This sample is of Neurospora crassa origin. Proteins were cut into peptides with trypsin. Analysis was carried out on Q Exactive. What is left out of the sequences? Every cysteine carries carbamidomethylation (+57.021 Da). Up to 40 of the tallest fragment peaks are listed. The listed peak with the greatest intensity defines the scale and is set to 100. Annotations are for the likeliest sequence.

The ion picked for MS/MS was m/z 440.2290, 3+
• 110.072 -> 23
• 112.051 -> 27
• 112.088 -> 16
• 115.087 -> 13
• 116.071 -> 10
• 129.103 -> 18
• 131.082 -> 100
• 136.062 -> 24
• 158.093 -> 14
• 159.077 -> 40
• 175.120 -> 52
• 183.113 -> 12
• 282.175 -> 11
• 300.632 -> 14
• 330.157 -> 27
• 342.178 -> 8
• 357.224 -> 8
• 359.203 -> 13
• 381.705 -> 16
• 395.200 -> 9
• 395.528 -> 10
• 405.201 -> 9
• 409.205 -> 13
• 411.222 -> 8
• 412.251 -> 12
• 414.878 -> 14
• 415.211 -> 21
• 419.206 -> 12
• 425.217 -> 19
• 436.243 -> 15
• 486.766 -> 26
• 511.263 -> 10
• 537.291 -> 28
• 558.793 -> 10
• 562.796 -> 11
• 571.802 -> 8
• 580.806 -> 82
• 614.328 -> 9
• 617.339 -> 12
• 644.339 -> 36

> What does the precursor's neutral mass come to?
First m/z − 1.00728, then × 3: 1317.665 Da.

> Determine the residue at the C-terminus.
That is arginine (R).

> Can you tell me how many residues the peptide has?
Number of residues: 13.

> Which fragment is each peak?
imm R-NH3 at 112.09 | a2 at 131.08 | y1-NH3 at 158.09 | b2 at 159.08 | y1 at 175.12 | y3-NH3 at 342.18 | y3 at 359.20 | y12^3 at 411.22 | y8^2 at 436.24 | y9^2 at 486.77 | y10^2 at 537.29 | y11-H2O^2 at 571.80 | y11^2 at 580.81 | y6 at 644.34

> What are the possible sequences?
SASTTARPSTPSR (99%)